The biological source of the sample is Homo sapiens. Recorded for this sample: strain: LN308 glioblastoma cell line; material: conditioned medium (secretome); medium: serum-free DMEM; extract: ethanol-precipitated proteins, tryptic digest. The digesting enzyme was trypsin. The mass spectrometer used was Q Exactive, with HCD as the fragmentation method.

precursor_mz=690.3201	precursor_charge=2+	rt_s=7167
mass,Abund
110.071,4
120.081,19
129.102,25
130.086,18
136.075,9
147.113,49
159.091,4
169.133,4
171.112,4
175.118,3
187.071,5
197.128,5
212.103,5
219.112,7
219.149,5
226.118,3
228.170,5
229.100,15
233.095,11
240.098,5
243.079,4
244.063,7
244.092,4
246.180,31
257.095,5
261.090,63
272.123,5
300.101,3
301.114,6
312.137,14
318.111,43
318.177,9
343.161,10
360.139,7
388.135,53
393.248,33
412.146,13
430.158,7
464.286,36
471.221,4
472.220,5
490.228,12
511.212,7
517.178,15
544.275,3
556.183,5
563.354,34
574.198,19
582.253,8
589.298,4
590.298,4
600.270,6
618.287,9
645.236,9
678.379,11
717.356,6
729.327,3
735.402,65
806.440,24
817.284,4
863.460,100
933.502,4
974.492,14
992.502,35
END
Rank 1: C(+39.99)LMEGAGDVAFVK
Match confidence: 0.75
Lower-ranked matches: none of these (0.25)
Neutral mass: 1378.626 Da
Explained peaks: imm(F) at 120.081, y1-H2O at 129.102, y1-NH3 at 130.086, y1 at 147.113, int. VA at 171.112, int. EG at 187.071, int. AF at 219.112, y2-H2O at 228.170, a2 at 229.100, int. ME-CO at 233.095, int. ME-H2O at 243.079, int. AGD at 244.092, y2 at 246.180, b2 at 257.095, int. ME at 261.090, int. GDV at 272.123, int. MEG-H2O at 300.101, int. GAGD at 301.114, int. MEG at 318.111, int. AGDV at 343.161, a3 at 360.139, b3 at 388.135, y3 at 393.248, y4 at 464.286, b4 at 517.178, b5-H2O at 556.183, y5 at 563.354, b5 at 574.198, b6 at 645.236, y6 at 678.379, y7 at 735.402, y8 at 806.440, b8 at 817.284, y9 at 863.460, y10-H2O at 974.492, y10 at 992.502